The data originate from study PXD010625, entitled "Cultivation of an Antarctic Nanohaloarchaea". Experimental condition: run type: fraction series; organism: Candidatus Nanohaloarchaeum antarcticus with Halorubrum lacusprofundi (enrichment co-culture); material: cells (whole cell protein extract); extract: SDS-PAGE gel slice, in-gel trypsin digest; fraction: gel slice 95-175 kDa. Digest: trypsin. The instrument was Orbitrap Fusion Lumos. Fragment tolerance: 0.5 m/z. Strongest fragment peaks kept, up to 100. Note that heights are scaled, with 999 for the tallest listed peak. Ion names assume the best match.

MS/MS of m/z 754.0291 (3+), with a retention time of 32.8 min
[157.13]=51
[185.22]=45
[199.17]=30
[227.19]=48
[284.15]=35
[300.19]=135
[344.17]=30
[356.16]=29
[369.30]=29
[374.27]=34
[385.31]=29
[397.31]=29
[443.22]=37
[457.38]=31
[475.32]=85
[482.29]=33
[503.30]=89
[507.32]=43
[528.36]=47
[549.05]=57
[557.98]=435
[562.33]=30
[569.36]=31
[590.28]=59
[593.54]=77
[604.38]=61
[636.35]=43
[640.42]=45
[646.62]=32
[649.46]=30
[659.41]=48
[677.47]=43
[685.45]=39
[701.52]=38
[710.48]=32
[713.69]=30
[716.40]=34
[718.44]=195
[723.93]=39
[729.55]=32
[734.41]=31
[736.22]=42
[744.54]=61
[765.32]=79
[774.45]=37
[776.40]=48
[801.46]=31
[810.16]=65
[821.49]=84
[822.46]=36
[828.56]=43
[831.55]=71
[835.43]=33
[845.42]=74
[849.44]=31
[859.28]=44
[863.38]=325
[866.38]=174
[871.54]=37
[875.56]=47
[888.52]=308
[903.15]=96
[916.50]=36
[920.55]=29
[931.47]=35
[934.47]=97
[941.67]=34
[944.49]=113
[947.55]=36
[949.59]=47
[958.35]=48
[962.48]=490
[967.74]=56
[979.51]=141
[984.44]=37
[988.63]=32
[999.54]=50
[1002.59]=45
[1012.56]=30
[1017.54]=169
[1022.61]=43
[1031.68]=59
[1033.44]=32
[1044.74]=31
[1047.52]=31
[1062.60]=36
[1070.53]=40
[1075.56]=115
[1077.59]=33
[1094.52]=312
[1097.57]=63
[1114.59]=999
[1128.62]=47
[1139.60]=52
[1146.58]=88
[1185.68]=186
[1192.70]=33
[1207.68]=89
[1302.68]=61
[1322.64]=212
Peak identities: y3 +AQR = 374.27; y4 +T = 475.32; y5 +E = 604.38; y6 +N = 718.44; y7 +L = 831.55; y8 +G = 888.52; y9 +E = 1017.54; y10 +P = 1114.59; y10++ = 557.98; y11 +A = 1185.68; y11++ = 593.54; b2 +SP = 185.22; b4 +EE = 443.22; b5 +F = 590.28; b6 +S = 677.47; b7 +G = 734.41; b8 +E = 863.38; b9 +V = 962.48; b10 +I = 1075.56; b11 +A = 1146.58; b19++ = 979.51; y9-H2O = 999.54; b8-H2O = 845.42; b11-H2O = 1128.62; a9 = 934.47
Best candidate: SPEEFSGEVIAPEGLNETAQR [0.99]
Mass error: -0.0 ppm
Explained intensity: 52%
Bond coverage: 17 of 20